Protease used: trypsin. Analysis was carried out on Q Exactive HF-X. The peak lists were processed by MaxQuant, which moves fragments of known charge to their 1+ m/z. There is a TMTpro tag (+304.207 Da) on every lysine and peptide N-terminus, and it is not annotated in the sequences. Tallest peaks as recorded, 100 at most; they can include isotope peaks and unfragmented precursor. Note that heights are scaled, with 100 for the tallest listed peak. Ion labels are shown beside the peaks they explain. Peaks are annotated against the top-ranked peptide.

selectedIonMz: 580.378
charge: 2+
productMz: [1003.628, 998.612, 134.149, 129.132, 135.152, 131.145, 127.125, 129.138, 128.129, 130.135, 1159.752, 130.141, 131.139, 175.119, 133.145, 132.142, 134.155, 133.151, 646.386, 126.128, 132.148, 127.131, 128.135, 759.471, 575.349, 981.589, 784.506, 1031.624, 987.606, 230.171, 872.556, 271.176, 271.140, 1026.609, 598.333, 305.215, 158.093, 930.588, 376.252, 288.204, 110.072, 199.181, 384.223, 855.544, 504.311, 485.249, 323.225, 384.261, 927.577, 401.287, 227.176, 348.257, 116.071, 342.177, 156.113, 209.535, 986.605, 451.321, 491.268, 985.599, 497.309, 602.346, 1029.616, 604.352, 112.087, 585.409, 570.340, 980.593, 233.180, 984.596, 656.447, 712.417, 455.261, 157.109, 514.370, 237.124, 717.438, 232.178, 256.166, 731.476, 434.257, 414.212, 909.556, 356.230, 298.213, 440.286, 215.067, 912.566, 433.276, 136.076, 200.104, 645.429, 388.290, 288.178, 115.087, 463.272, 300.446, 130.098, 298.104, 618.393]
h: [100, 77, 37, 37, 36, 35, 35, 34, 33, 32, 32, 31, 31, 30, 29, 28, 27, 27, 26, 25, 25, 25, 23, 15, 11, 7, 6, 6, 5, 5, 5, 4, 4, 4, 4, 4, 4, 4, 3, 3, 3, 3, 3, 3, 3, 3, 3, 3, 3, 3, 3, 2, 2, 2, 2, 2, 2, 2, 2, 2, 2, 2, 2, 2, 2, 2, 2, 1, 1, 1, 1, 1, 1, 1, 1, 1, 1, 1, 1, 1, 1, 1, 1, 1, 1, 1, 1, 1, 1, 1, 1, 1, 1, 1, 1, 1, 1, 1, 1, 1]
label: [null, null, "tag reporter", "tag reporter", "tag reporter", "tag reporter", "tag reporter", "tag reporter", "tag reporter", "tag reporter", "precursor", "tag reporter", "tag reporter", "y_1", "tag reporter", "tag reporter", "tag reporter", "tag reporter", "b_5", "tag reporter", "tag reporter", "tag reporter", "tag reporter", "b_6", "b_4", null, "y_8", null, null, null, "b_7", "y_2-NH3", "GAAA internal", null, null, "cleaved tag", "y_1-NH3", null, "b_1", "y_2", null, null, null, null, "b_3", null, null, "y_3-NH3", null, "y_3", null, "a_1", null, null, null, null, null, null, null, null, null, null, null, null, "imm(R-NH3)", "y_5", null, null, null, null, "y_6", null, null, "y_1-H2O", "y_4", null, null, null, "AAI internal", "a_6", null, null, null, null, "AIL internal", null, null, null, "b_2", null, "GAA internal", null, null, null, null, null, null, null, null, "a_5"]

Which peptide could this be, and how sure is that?
AGAAAILIR (confidence 99%)

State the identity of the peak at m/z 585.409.
The ion y_5 gives the peak at m/z 585.409; it corresponds to the last 5 residues (AILIR), charge 1+.

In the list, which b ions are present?
b1, b2, b3, b4, b5, b6 and b7.